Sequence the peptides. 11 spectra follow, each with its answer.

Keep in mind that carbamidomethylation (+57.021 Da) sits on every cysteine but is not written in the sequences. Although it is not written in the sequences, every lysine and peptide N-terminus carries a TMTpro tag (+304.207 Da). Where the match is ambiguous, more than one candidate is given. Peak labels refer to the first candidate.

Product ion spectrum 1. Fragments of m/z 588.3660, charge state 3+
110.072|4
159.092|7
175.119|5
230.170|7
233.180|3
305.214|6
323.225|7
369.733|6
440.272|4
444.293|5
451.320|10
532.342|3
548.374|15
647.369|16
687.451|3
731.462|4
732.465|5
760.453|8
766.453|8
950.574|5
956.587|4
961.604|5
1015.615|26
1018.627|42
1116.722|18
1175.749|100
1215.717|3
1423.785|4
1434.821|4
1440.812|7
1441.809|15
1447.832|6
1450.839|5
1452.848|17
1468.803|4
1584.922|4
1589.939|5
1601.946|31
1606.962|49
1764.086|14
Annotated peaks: 451.320 [y1 +K]; 548.374 [y2 +P]; 1116.722 [y6]; 532.342 [b2 +NL]; 647.369 [b3 +D]; 760.453 [b4 +L]; 1215.717 [b7 +WLR]; 687.451 [y3-NH3]; 159.092 [imm. W]; 305.214 [intact tag]
Peptide: NLDLWLRPK - 0.99

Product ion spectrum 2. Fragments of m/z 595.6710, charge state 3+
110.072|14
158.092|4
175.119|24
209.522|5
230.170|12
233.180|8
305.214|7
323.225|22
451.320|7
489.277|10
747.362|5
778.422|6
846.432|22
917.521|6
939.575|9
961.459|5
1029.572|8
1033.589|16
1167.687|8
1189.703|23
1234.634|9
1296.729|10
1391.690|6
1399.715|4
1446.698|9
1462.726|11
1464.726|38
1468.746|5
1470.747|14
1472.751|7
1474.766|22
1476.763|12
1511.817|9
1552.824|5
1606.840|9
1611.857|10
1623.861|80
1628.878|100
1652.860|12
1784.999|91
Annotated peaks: 175.119 [y1 +R]; 489.277 [y4 +TNV]; 747.362 [y6 +EE]; 846.432 [y7 +V]; 961.459 [y8 +D]; 939.575 [b3 +SKD]; 1167.687 [b5 +VE]; 1296.729 [b6 +E]; 1511.817 [b8 +TN]; 158.092 [y1-NH3]; 1784.999 [parent]; 305.214 [intact tag]
Peptide: SKDVEETNVR - 0.99

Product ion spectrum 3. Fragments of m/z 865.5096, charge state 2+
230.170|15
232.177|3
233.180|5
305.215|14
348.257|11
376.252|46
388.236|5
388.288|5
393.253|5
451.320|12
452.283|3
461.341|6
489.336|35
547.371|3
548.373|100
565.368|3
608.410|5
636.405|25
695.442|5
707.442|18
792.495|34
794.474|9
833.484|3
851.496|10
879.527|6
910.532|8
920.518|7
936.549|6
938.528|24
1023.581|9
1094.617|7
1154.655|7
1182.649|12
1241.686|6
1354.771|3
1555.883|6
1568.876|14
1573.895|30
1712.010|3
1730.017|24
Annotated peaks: 451.320 [y1 +K]; 548.373 [y2 +P]; 695.442 [y3 +F]; 792.495 [y4 +P]; 879.527 [y5 +S]; 936.549 [y6 +G]; 1023.581 [y7 +S]; 1094.617 [y8 +A]; 1241.686 [y9 +F]; 1354.771 [y10 +I]; 376.252 [b1 +A]; 489.336 [b2 +I]; 636.405 [b3 +F]; 707.442 [b4 +A]; 794.474 [b5 +S]; 851.496 [b6 +G]; 938.528 [b7 +S]; 1182.649 [b9 +PF]; 833.484 [b6-H2O]; 920.518 [b7-H2O]; 348.257 [a1]; 461.341 [a2]; 608.410 [a3]; 910.532 [a7]; 1154.655 [a9]; 1730.017 [parent]; 305.215 [intact tag]
Peptide: AIFASGSPFPK - 0.99

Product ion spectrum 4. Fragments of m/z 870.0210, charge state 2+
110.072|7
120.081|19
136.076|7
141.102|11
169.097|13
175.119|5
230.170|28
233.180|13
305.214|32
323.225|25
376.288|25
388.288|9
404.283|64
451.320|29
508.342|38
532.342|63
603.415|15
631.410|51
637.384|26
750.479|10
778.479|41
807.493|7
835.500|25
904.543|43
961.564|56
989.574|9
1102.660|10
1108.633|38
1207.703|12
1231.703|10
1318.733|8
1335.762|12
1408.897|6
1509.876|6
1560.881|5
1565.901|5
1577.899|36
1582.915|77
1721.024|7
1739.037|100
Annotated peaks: 451.320 [y1 +K]; 508.342 [y2 +G]; 637.384 [y3 +E]; 807.493 [y5 +GI]; 904.543 [y6 +P]; 961.564 [y7 +G]; 1108.633 [y8 +F]; 1207.703 [y9 +V]; 1335.762 [y10 +Q]; 404.283 [b1 +V]; 532.342 [b2 +Q]; 631.410 [b3 +V]; 778.479 [b4 +F]; 835.500 [b5 +G]; 989.574 [b7 +PG]; 1102.660 [b8 +I]; 1231.703 [b9 +E]; 1318.733 [y10-NH3]; 376.288 [a1]; 603.415 [a3]; 750.479 [a4]; 1739.037 [parent]; 120.081 [imm. F]; 305.214 [intact tag]
Peptide: VQVFGPGIEGK - 0.99

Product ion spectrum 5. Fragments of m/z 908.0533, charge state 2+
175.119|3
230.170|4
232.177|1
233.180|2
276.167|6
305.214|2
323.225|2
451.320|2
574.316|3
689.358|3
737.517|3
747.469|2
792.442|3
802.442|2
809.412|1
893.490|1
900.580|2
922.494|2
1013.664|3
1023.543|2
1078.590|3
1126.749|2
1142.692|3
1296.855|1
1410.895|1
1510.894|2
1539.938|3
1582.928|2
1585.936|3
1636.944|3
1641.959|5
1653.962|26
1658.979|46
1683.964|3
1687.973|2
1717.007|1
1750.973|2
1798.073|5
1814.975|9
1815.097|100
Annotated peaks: 175.119 [y1 +R]; 276.167 [y2 +T]; 689.358 [y6]; 802.442 [y7 +I]; 1078.590 [y9 +YI]; 737.517 [b1 +K]; 900.580 [b2 +Y]; 1013.664 [b3 +I]; 1126.749 [b4 +I]; 1296.855 [b6 +GL]; 1410.895 [b7 +N]; 1539.938 [b8 +E]; 1815.097 [parent]; 305.214 [intact tag]
Peptide: KYIIGLNETR - 0.90

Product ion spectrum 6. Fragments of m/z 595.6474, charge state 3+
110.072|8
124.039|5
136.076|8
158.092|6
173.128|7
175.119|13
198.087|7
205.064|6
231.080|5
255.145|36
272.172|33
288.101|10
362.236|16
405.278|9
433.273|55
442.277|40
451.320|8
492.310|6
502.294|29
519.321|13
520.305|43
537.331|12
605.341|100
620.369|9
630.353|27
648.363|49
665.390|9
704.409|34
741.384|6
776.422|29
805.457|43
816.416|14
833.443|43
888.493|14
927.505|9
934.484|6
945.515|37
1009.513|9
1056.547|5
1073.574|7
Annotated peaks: 175.119 [y1 +R]; 272.172 [y2 +P]; 442.277 [y4 +GL]; 605.341 [y5 +Y]; 704.409 [y6 +V]; 805.457 [y7 +T]; 1009.513 [y9 +GM[+15.9949]]; 362.236 [b1 +G]; 433.273 [b2 +A]; 520.305 [b3 +S]; 648.363 [b4 +Q]; 776.422 [b5 +Q]; 833.443 [b6 +G]; 158.092 [y1-NH3]; 255.145 [y2-NH3]; 888.493 [y8-CH4SO]; 934.484 [y8-H2O]; 945.515 [y9-CH4SO]; 1073.574 [y10-CH4SO]; 502.294 [b3-H2O]; 630.353 [b4-H2O]; 816.416 [b6-NH3]; 405.278 [a2]; 492.310 [a3]; 620.369 [a4]; 205.064 [internal GM[+15.9949]]; 136.076 [imm. Y]
Peptide: GASQQGM[+15.9949]TVYGLPR - 0.99

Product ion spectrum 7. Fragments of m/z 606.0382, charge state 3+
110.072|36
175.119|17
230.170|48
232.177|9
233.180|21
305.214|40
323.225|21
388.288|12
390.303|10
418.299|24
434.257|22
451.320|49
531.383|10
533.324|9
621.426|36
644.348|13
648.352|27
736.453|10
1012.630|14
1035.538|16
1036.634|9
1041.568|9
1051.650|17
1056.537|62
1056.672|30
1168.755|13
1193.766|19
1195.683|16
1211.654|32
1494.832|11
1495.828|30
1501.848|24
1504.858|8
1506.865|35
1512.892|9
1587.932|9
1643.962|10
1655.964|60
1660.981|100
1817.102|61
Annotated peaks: 451.320 [y1 +K]; 621.426 [y3 +GL]; 736.453 [y4 +D]; 1168.755 [y5 +K]; 434.257 [b1 +E]; 533.324 [b2 +V]; 648.352 [b3 +D]; 1195.683 [b5 +KD]; 305.214 [intact tag]
Peptide: EVDKDGLK - 0.99

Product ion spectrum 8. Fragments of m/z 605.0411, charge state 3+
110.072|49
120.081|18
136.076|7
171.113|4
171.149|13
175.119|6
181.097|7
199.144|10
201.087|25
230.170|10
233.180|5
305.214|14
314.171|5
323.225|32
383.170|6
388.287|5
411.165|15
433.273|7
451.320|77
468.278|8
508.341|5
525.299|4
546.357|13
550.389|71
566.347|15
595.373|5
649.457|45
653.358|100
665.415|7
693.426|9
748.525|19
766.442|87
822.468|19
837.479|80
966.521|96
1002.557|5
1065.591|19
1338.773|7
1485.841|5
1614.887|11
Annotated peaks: 451.320 [y1 +K]; 550.389 [y2 +V]; 649.457 [y3 +V]; 748.525 [y4 +V]; 468.278 [b1 +Y]; 525.299 [b2 +G]; 653.358 [b3 +Q]; 766.442 [b4 +I]; 837.479 [b5 +A]; 966.521 [b6 +E]; 1065.591 [b7 +V]; 171.149 [internal VV-CO]; 199.144 [internal VV]; 201.087 [internal AE]; 314.171 [internal IAE]; 136.076 [imm. Y]; 305.214 [intact tag]
Peptide: YGQIAEVVVVK - 0.99

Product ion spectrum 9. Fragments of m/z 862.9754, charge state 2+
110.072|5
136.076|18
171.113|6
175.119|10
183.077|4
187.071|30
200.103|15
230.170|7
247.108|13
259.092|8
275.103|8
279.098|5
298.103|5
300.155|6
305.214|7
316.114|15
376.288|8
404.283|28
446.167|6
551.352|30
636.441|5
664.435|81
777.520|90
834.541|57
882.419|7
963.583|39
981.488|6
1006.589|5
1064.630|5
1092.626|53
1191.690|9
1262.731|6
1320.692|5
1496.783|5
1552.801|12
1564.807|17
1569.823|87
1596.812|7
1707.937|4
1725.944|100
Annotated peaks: 175.119 [y1 +R]; 882.419 [b5]; 981.488 [b6 +V]; 305.214 [intact tag]
Peptide: TEMSEVLTEILR - 0.90

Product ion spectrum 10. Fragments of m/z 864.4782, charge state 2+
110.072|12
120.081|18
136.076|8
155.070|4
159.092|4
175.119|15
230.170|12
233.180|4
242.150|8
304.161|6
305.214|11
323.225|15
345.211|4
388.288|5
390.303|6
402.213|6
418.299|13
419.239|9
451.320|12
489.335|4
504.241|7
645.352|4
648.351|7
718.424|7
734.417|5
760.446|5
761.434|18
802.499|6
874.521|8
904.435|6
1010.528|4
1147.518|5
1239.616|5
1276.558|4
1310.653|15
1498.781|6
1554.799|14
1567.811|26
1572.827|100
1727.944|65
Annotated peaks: 175.119 [y1 +R]; 419.239 [y3 +PF]; 718.424 [y6 +LSV]; 1239.616 [y10]; 1310.653 [y11 +A]; 418.299 [b1 +I]; 489.335 [b2 +A]; 734.417 [b4 +NM]; 1010.528 [b6 +FE]; 402.213 [y3-NH3]; 390.303 [a1]; 1727.944 [parent]; 120.081 [imm. F]; 305.214 [intact tag]
Peptide: IANMFELSVPFR - 0.99

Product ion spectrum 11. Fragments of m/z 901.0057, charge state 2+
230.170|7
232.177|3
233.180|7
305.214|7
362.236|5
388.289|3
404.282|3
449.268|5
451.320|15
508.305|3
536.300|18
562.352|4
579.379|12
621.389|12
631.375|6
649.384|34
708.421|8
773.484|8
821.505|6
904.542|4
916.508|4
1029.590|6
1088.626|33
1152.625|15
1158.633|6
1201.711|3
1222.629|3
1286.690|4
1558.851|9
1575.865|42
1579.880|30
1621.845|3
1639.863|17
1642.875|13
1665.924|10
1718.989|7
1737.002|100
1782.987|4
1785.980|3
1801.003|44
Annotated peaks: 451.320 [y1 +K]; 579.379 [y2 +Q]; 708.421 [y3 +E]; 821.505 [y4 +L]; 1152.625 [y7 +PSM[+15.9949]]; 362.236 [b1 +G]; 449.268 [b2 +S]; 536.300 [b3 +S]; 649.384 [b4 +L]; 1222.629 [b9]; 562.352 [y2-NH3]; 904.542 [y5-CH4SO]; 1088.626 [y7-CH4SO]; 1201.711 [y8-CH4SO]; 631.375 [b4-H2O]; 916.508 [b7-CH4SO]; 1029.590 [b8-CH4SO]; 1158.633 [b9-CH4SO]; 1286.690 [b10-CH4SO]; 508.305 [a3]; 621.389 [a4]; 1801.003 [parent]; 305.214 [intact tag]
Peptide: GSSLPSM[+15.9949]LEQK - 0.99

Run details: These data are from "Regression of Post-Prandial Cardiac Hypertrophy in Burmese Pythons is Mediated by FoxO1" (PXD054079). This sample is of Python bivittatus origin. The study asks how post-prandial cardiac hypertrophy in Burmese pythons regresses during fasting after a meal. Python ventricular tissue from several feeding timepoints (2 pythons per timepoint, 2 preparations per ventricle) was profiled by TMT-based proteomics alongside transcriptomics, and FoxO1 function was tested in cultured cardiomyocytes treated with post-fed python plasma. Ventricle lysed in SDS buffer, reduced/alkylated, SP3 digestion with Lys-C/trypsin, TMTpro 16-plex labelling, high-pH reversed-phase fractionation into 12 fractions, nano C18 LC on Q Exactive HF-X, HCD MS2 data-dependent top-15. Digestion was done with trypsin. Acquisition was done on Q Exactive HF-X. Processing: isotope clusters collapsed and converted to charge 1; other peaks left as measured.